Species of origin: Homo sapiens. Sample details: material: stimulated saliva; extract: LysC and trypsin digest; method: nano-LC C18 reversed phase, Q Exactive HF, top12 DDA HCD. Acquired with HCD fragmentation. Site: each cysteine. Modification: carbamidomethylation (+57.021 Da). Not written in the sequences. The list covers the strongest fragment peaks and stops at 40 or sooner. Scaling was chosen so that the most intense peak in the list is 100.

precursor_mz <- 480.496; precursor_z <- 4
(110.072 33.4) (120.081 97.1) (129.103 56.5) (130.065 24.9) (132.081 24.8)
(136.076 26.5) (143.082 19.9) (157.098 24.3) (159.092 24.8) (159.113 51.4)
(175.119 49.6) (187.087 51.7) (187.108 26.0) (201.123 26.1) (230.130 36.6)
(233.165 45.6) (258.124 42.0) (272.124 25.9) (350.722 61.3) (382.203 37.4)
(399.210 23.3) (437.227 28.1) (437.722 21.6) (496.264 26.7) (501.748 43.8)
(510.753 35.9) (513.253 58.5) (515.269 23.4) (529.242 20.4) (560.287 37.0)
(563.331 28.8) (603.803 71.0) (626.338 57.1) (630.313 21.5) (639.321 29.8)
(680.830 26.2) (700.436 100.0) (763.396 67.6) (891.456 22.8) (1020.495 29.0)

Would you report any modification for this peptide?
Modifications to report: none.

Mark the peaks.
- 175.119: y1
- 399.210: y3
- 513.253: y4
- 626.338: y5
- 763.396: y6
- 382.203: y6²⁺
- 891.456: y7
- 1020.495: y8
- 510.753: y8²⁺
- 560.287: y9²⁺
- 603.803: y10²⁺
- 639.321: y11²⁺
- 258.124: b2
- 529.242: b5
- 437.227: y7-H2O²⁺
- 437.722: y7-NH3²⁺
- 501.748: y8-H2O²⁺
- 630.313: y11-H2O²⁺
- 230.130: a2
- 129.103: internal GV-CO
- 157.098: internal GV
- 159.113: internal SV-CO
- 187.108: internal SV
- 272.124: internal GVD
- 110.072: imm H
- 159.092: imm W

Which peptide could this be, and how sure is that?
AWGVDLASVEQHINSHR
Probability: 99%